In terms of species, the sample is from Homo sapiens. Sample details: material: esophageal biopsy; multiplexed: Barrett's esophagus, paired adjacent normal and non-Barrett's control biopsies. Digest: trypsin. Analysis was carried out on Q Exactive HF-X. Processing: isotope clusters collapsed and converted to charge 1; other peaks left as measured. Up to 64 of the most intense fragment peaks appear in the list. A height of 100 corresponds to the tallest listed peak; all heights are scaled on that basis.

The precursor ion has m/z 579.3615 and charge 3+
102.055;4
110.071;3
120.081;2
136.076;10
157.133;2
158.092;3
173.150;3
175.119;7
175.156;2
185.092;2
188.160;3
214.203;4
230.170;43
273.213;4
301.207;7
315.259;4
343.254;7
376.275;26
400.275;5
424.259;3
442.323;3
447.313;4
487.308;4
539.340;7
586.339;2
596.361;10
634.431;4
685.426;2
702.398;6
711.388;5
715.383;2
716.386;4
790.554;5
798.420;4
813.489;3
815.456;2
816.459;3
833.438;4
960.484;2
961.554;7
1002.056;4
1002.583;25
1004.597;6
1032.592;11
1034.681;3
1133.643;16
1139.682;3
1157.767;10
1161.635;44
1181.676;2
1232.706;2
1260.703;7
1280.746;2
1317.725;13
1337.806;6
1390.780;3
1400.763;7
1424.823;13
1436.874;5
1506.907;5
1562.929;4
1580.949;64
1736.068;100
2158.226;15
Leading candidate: (+229.16)-AVSSQMIGK(+229.16)K(+229.16)
Match probability: 90%
Molecular formula: C68[13C]12H141N16[15N]3O20S
Precursor error: -0.5 ppm
Share of listed intensity explained: 35%
Backbone bonds with an ion: 7 of 9
From protein: Succinate--CoA ligase [ADP-forming] subunit beta, mitochondrial (SUCLA2, Q9P2R7)
Measured neutral mass: 1735.063 Da
Order not shown by the fragments: S4-Q5, G8-K9
What each peak is: {"230.170": "intact tag", "273.213": "a1", "301.207": "b1", "376.275": "y1", "400.275": "b2", "487.308": "b3", "702.398": "b5", "790.554": "y3", "833.438": "b6", "1034.681": "y5", "1736.068": "p"}